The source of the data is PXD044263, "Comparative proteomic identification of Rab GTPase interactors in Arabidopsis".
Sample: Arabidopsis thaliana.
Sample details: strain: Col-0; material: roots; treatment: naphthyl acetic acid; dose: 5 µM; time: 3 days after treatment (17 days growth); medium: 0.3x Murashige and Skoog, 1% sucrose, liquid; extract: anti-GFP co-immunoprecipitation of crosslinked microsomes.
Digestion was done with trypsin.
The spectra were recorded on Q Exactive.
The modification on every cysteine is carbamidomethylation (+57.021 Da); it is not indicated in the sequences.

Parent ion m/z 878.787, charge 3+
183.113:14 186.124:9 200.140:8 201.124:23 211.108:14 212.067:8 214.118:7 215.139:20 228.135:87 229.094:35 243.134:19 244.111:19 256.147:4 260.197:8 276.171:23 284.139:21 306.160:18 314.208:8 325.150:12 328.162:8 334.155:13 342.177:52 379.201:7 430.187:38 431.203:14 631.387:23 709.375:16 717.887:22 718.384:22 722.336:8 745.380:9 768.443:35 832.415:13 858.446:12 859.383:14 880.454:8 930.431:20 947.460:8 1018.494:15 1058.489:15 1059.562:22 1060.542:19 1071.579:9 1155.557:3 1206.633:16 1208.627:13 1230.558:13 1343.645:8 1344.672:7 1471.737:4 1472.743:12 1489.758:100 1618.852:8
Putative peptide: INNVGWWFKPWFYQHAQTALK, 0.90
Backbone bonds with an ion: 8 of 20
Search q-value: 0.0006
Source protein: Delta(24)-sterol reductase (DIM, Q39085)
Location: 302-322
Observed mass: 2633.339 Da
Stretches of unproven order: I1-N2, V4-K9, P10-W11, Y13-Q14, A16-A19, L20-K21
Peak annotations:
| m/z | ion |
|---|---|
| 186.124 | int. NV-CO |
| 200.140 | a2 |
| 211.108 | b2-NH3 |
| 214.118 | int. NV |
| 228.135 | b2 |
| 229.094 | int. NN |
| 244.111 | int. GW |
| 256.147 | int. PW-CO |
| 260.197 | y2 |
| 276.171 | int. FK |
| 284.139 | int. PW |
| 306.160 | int. WF-CO |
| 314.208 | y3-NH3 |
| 325.150 | b3-NH3 |
| 328.162 | int. NNV |
| 334.155 | int. WF |
| 342.177 | b3 |
| 430.187 | int. GWW |
| 631.387 | y6 |
| 722.336 | int. PWFYQ |
| 745.380 | y12^2 |
| 768.443 | y7 |
| 1059.562 | y9 |
| 1060.542 | y16-NH3^2 |
| 1206.633 | y10 |
| 1471.737 | y12-H2O |
| 1472.743 | y12-NH3 |
| 1489.758 | y12 |